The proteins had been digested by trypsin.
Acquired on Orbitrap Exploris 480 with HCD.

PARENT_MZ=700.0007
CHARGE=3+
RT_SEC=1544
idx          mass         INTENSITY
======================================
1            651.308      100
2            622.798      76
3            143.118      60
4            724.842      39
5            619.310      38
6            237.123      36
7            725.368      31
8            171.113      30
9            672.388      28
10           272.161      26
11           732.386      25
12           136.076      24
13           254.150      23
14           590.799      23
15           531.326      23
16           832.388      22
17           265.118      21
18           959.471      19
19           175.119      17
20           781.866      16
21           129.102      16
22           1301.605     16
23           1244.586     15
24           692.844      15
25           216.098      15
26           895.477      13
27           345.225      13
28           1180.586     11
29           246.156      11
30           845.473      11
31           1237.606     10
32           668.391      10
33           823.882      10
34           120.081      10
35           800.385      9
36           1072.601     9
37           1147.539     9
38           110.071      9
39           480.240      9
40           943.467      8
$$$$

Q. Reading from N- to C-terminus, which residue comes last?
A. It is arginine (R).

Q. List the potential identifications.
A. GITYTNFGPGMSM(+15.99)GHSVVAR
Estimated confidence: confident
Lower-ranked matches: -

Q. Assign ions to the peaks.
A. y1 (175.119), y2 (246.156), y3 (345.225), y5 (531.326), y9 (959.471), y9(2+) (480.240), y11 (1147.539), y12 (1244.586), y12(2+) (622.798), y13 (1301.605), y13(2+) (651.308), y14(2+) (724.842), y15(2+) (781.866), y16(2+) (832.388), b2 (171.113), b3 (272.161), y9-CH4SO (895.477), y12-CH4SO (1180.586), y12-CH4SO(2+) (590.799), y13-CH4SO (1237.606), y13-CH4SO(2+) (619.310), y14-CH4SO(2+) (692.844), y16-CH4SO(2+) (800.385), y16-NH3(2+) (823.882), b3-H2O (254.150), a2 (143.118), TN internal (216.098), TY-CO internal (237.123), TY internal (265.118), H immonium (110.071), F immonium (120.081), Y immonium (136.076)

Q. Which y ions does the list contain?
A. y1, y2, y3, y5, y9, y11, y12, y13, y14, y15 and y16.